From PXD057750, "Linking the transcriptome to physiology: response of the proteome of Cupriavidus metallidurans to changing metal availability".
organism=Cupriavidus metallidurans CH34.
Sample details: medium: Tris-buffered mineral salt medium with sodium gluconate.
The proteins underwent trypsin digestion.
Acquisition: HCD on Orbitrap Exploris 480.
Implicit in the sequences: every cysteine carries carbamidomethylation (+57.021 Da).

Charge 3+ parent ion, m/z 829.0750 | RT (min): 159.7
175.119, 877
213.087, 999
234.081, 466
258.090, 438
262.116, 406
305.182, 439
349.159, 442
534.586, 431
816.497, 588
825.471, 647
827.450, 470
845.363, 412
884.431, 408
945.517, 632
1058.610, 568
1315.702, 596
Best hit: IGECQWAPDLPCIEIGDLLTGK - 0.90
Modifications: only the fixed ones | Theoretical neutral mass: 2484.2029 Da | Mass error: +0.1 ppm | Matched intensity: 37% | Bonds covered: 6 of 21 | Species: Cupriavidus metallidurans | Precursor neutral mass: 2484.203 Da | Residues the ladder does not order: I1-A7, P8-L10, P11-C12, I15-L19, T20-K22
Fragment matches: 305.182 (y3) | 816.497 (y8) | 845.363 (b7) | 945.517 (y9) | 1058.610 (y10) | 1315.702 (y12)